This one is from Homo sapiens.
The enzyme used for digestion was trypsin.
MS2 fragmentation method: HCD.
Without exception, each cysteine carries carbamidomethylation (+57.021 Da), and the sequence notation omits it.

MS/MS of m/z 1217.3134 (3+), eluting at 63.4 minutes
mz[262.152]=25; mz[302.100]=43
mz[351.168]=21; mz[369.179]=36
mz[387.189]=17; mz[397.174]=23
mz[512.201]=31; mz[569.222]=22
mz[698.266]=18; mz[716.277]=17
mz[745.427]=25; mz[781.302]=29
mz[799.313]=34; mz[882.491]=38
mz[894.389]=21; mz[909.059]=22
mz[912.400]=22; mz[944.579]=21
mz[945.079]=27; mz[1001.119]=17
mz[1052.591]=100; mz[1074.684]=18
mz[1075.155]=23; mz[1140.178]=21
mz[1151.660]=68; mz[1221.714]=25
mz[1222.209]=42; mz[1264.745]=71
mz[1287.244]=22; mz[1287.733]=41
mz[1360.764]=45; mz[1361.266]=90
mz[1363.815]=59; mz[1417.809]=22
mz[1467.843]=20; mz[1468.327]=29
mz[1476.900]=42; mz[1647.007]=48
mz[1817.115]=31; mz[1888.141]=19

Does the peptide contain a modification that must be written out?
The answer is no.

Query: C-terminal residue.
Arginine, written R.

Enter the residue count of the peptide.
Residue count: 33.

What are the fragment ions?
262.152 -> y(2), 302.100 -> b(3), 397.174 -> b(4)-H2O, 512.201 -> b(5)-H2O, 569.222 -> b(6)-H2O, 698.266 -> b(7)-H2O, 716.277 -> b(7), 745.427 -> y(6), 799.313 -> b(8)-H2O, 882.491 -> y(7), 909.059 -> y(17)²⁺, 912.400 -> b(9)-H2O, 944.579 -> y(18)²⁺, 945.079 -> y(18)²⁺ isotope, 1001.119 -> y(19)²⁺, 1052.591 -> y(9), 1140.178 -> y(21)²⁺, 1151.660 -> y(10), 1221.714 -> y(22)²⁺, 1222.209 -> y(22)²⁺ isotope, 1264.745 -> y(11), 1360.764 -> y(24)²⁺, 1361.266 -> y(24)²⁺ isotope, 1363.815 -> y(12), 1467.843 -> y(26)²⁺, 1476.900 -> y(13), 1647.007 -> y(15), 1817.115 -> y(17), 1888.141 -> y(18)

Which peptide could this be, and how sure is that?
#1 EDGLDGETIFMYMFLAGLGLLVIVGLHQLLESR (confidence 0.99)